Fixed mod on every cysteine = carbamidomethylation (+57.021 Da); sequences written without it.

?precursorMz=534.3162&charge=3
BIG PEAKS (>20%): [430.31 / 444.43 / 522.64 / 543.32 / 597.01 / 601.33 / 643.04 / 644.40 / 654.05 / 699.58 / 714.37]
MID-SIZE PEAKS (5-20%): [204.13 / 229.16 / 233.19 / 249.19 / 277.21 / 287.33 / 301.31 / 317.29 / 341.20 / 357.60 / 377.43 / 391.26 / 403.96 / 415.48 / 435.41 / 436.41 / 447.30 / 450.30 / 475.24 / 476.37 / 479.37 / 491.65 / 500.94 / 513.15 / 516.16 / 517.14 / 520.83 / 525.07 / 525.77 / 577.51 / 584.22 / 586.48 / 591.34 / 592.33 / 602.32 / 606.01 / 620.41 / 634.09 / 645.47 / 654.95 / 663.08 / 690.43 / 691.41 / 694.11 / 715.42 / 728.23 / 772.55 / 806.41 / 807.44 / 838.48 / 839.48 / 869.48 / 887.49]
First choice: LYNPLLDQTLIIGK
Assignment confidence: very strong, 99%
Molecular formula: C75H125N17O21
Theoretical neutral mass: 1599.9236 Da
Error: +2.0 ppm
Share of listed intensity explained: 63%
Bond coverage: 10 of 13
Neutral mass: 1599.927 Da
Stretches of unproven order: L1-Y2, P4-L5, G13-K14
Fragment annotation:
654.05 y12-H2O++
699.58 b12++
597.01 y11-H2O++
643.04 b11++
601.33 b5
714.37 b6
444.43 y8++
644.40 y6
430.31 y4
543.32 y5
577.51 b10-H2O++
317.29 y3
500.94 y9++
586.48 b10++
277.21 b2
391.26 b3
249.19 a2
663.08 y12++
520.83 b9-H2O++
204.13 y2
690.43 b12-H2O++
606.01 y11++
645.47 y6 M+1
715.42 b6 M+1
887.49 y8
479.37 b8++
772.55 y7
602.32 b5 M+1
869.48 y8-H2O
584.22 b5-NH3
415.48 b7++

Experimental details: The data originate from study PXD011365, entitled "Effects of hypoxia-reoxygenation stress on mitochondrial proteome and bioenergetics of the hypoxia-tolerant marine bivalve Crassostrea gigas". The biological source of the sample is Magallana gigas. Sample conditions: material: gill mitochondria; extract: phosphoprotein-enriched mitochondrial proteins. Protease: trypsin. Fragment tolerance: 0.5 m/z.